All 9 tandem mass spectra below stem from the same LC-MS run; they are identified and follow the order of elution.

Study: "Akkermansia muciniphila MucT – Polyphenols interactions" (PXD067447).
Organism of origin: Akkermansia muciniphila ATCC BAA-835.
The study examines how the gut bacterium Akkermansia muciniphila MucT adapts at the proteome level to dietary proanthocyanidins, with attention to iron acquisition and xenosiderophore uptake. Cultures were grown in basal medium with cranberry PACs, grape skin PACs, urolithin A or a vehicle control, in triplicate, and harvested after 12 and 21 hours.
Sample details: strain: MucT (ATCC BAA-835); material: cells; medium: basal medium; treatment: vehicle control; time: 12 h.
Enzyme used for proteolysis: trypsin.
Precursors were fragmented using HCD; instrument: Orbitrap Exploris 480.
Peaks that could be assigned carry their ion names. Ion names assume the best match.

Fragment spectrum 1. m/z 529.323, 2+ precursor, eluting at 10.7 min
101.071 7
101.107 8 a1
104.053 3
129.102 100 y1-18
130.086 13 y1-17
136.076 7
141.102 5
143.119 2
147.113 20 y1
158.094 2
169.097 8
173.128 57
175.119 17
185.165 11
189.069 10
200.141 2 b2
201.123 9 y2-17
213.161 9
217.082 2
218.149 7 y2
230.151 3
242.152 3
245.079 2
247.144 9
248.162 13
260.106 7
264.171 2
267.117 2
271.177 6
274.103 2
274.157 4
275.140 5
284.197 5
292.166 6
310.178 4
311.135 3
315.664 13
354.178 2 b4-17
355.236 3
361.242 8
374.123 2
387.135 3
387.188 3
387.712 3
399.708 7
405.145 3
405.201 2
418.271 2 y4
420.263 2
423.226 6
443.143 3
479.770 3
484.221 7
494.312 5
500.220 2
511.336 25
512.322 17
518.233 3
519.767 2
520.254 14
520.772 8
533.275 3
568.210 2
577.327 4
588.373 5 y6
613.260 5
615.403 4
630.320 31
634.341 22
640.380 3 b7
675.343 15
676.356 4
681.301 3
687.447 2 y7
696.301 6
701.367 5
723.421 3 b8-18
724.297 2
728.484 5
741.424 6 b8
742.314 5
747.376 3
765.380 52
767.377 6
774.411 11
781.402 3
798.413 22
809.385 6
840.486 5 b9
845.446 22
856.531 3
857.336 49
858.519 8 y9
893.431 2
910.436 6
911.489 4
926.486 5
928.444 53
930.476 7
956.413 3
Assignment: KAGNVGLTVAK
Assignment confidence: fairly confident
Other contenders: none
Monoisotopic mass: 1056.6291 Da; From protein: OmpA/MotB domain protein (Amuc_0682, B2UPY4)
Further peaks fit a co-eluting peptide: KYMGSELTK (2+), giving y2 248.162, b2 292.166, y6 634.341, b6 696.301, y7 765.380, b7 809.385, b8 910.436, y8 928.444

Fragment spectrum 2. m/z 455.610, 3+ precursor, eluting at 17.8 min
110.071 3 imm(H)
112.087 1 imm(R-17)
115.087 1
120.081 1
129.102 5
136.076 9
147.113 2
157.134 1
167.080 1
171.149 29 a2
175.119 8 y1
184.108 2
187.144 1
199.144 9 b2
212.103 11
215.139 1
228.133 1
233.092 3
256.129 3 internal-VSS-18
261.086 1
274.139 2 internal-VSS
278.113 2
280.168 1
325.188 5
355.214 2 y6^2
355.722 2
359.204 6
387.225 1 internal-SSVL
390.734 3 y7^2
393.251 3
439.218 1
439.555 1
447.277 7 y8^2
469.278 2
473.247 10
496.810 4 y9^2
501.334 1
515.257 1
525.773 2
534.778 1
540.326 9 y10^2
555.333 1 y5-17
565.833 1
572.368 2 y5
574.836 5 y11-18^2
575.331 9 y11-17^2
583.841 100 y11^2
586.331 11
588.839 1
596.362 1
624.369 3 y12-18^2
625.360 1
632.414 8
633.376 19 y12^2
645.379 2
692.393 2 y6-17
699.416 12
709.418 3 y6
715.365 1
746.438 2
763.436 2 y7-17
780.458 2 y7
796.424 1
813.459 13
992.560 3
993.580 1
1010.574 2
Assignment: VVSSVLAHAGLRR
Assignment confidence: confident
Other contenders: none
Monoisotopic mass: 1363.8048 Da; From protein: MotA/TolQ/ExbB proton channel (Amuc_0287, B2UMS3)

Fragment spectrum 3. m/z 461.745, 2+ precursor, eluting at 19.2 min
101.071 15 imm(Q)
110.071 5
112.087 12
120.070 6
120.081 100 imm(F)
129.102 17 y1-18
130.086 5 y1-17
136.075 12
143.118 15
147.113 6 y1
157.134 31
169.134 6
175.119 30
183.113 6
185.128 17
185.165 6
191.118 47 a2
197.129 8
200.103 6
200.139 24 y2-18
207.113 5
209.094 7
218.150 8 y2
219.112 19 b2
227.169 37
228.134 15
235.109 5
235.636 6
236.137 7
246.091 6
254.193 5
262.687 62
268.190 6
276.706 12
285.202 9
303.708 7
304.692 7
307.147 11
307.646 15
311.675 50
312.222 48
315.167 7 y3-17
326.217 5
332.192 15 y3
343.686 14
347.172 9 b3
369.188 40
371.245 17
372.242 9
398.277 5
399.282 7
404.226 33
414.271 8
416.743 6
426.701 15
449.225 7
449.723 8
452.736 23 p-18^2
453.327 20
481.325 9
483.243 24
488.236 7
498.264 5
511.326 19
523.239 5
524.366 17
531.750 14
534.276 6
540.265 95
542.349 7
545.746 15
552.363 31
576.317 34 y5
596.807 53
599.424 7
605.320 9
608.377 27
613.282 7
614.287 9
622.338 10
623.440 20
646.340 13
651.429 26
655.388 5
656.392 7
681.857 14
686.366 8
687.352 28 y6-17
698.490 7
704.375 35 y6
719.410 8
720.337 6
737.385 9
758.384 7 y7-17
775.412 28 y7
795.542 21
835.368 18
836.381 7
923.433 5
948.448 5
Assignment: FAQLMNAK
Assignment confidence: confident
Other contenders: none
Monoisotopic mass: 921.4742 Da; From protein: Serine-type D-Ala-D-Ala carboxypeptidase (Amuc_0444, B2UNH0)

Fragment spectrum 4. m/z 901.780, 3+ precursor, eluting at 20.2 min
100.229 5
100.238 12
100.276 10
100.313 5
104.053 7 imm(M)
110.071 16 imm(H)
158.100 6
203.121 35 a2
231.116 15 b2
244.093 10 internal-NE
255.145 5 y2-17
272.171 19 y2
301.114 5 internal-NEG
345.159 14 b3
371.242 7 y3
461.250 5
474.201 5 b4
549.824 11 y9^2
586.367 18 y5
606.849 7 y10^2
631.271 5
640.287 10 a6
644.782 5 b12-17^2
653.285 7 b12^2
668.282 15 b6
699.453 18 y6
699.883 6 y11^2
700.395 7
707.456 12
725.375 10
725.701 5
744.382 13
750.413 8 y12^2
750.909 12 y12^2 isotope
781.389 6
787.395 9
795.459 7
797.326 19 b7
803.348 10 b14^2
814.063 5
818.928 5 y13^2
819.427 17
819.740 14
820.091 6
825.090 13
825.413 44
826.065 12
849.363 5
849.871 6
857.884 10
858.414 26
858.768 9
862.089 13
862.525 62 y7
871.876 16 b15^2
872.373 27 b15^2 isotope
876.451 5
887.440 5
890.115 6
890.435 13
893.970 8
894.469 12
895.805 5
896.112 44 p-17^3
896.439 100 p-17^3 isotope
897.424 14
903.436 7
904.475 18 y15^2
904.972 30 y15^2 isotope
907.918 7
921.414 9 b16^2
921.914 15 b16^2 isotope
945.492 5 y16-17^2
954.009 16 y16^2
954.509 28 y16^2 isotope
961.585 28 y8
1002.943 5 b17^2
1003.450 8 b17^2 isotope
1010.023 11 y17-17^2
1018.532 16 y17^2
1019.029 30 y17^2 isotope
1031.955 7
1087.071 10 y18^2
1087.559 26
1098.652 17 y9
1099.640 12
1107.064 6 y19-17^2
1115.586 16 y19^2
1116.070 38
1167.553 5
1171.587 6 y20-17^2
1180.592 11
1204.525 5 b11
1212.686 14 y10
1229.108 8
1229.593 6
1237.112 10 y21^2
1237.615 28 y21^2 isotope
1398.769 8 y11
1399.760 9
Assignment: MVNEGHEVGNHTWNHVYLSKVPR
Assignment confidence: confident
Other contenders: none
Monoisotopic mass: 2702.3136 Da; From protein: Polysaccharide deacetylase (Amuc_1500, B2UL49)

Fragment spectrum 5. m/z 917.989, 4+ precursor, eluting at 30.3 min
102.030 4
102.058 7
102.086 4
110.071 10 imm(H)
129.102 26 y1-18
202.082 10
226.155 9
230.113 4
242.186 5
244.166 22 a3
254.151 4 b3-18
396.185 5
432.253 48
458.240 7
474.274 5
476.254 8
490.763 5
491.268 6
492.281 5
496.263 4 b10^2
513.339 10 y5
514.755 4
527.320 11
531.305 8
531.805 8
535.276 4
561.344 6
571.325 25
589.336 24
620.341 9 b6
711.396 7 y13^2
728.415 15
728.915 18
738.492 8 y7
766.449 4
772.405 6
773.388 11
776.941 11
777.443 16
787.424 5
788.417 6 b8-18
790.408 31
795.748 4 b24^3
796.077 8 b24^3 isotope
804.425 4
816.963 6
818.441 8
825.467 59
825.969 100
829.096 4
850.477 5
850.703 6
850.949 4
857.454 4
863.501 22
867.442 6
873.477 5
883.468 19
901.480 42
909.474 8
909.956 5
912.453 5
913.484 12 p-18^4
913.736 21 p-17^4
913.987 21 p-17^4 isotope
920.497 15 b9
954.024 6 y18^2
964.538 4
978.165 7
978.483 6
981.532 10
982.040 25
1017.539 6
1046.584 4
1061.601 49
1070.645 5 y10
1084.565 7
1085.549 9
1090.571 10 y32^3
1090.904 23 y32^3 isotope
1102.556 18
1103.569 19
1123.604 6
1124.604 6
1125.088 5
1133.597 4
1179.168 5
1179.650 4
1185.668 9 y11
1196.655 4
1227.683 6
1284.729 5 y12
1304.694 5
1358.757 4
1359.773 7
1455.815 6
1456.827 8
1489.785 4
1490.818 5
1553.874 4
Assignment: GTLKGYSVNAASEGKDALGEVTVHVDFGQPKPIVGK
Assignment confidence: fairly confident
Other contenders: none
Monoisotopic mass: 3667.9210 Da; From protein: 2-isopropylmalate synthase (leuA, B2ULC1)
Further peaks fit a co-eluting peptide: SNPPPPSIPGGTPPPPSIPTPPAAPSVPK (3+), giving b2 202.082, y5 527.320, y8 766.449, b8 790.408, y9 863.501, y11 1061.601, b12 1102.556

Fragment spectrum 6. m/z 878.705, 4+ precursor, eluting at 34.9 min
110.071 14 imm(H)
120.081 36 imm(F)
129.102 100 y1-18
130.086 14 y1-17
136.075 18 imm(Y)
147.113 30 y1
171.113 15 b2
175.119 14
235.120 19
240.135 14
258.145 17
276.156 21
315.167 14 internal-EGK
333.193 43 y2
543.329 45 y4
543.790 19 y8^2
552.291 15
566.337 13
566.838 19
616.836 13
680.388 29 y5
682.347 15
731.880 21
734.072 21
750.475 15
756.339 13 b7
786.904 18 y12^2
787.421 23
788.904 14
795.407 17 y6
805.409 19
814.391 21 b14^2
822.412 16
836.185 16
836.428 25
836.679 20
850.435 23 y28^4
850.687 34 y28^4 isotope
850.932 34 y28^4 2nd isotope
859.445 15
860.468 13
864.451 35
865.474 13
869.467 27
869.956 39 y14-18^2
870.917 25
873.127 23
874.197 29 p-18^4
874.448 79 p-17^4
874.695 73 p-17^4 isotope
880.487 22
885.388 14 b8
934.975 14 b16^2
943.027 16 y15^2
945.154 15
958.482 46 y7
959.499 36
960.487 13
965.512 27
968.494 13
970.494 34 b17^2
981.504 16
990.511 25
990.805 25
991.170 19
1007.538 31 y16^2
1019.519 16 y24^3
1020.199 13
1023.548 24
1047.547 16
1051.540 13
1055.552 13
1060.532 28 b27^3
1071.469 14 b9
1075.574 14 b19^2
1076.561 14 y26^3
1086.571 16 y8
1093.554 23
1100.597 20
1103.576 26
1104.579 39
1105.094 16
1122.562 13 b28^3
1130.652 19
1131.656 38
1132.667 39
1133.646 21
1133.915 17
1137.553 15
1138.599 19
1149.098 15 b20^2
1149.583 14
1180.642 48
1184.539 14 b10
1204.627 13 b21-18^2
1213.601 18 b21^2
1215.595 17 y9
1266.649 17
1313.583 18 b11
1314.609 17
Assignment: LGNGNYHEWIEGKEKLAPIFEKYDHPLWK
Assignment confidence: confident
Other contenders: none
Monoisotopic mass: 3510.7725 Da; From protein: Glycosyl hydrolase family 109 protein 1 (Amuc_0017, B2UL75)

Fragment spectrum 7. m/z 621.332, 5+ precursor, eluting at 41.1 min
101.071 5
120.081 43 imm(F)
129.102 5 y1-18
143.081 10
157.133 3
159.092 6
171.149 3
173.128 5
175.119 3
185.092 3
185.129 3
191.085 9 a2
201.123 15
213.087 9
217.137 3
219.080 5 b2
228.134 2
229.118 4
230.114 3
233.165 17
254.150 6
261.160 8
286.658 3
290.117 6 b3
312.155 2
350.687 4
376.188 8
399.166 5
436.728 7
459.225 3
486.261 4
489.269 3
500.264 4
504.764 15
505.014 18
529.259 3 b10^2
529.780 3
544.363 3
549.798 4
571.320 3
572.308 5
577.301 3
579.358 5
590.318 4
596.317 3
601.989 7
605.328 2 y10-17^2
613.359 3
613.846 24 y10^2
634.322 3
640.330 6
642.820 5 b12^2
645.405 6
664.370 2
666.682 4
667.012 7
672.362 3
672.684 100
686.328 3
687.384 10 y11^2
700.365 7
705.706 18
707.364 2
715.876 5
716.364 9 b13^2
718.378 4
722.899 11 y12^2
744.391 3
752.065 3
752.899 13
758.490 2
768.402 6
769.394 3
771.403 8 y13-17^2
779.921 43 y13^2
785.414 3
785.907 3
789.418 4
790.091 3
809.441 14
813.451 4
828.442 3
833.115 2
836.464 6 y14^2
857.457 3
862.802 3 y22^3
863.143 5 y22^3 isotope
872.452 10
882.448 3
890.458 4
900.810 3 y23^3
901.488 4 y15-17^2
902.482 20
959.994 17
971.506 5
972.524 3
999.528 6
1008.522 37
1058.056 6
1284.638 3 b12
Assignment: SMALNPDRATLNFLNAFPEEIRLRGEK
Assignment confidence: fairly confident
Other contenders: none
Monoisotopic mass: 3101.6080 Da; From protein: Non-specific serine/threonine protein kinase (Amuc_1769, B2UMN1)

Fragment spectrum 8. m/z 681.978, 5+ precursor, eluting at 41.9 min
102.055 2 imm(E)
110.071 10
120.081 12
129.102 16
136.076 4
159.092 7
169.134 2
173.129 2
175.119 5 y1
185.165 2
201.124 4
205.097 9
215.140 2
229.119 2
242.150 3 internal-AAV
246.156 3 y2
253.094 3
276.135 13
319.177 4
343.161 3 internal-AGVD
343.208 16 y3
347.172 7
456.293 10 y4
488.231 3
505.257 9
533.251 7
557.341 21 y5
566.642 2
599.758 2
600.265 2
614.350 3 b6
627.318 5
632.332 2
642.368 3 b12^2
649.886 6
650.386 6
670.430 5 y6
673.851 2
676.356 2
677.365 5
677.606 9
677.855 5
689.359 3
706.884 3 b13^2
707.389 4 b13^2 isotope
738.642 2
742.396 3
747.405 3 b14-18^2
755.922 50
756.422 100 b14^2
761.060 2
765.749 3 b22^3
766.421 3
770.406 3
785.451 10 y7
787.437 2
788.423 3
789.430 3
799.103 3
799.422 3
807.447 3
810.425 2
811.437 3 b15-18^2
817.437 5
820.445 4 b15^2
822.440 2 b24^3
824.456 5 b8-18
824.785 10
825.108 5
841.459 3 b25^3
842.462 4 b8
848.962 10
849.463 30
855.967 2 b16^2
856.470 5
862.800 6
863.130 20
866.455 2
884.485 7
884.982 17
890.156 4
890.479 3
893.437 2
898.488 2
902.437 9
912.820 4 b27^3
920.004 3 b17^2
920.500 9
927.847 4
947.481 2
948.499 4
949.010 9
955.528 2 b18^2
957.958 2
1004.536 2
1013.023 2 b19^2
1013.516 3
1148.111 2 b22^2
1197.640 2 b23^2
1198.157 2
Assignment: KAITEALDAKLEEVQAQADKAAVAGVDLTLPAR
Assignment confidence: confident
Other contenders: none
Monoisotopic mass: 3404.8515 Da; From protein: Phenylalanine--tRNA ligase alpha subunit (pheS, B2UP39)
Further peaks fit a co-eluting peptide: FGAAWPDAARVLGLTAAEAR (3+), giving b2 205.097, b3 276.135, b4 347.172, b5 533.251, y8 788.423

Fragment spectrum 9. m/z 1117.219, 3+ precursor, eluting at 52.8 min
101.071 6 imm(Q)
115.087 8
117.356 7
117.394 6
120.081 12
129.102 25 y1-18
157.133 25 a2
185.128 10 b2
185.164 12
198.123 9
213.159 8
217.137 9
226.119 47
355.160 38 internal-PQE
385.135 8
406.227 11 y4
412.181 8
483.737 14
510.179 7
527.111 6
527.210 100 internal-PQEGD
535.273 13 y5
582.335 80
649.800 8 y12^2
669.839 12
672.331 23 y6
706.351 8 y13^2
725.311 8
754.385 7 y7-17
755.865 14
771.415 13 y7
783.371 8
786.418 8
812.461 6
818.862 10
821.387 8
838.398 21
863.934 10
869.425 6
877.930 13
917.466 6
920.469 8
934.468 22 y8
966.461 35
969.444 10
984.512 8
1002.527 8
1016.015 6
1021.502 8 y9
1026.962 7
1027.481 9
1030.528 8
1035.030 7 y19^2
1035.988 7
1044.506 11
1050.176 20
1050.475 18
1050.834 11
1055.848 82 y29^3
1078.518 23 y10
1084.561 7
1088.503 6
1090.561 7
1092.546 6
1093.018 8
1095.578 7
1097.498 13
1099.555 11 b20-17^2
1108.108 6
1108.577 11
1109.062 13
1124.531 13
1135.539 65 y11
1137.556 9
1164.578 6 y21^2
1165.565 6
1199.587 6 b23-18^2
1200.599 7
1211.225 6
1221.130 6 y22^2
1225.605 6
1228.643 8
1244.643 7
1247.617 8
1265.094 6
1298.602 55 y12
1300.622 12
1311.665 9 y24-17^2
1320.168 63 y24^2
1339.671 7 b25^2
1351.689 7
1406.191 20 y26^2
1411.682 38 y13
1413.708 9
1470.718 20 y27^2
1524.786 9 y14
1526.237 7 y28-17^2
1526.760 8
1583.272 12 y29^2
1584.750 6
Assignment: ALPQEGDPTLMQKIGDMILYGGSYVHETASK
Assignment confidence: confident
Other contenders: none
Monoisotopic mass: 3348.6370 Da; From protein: Signal peptidase I (Amuc_1465, B2UL14)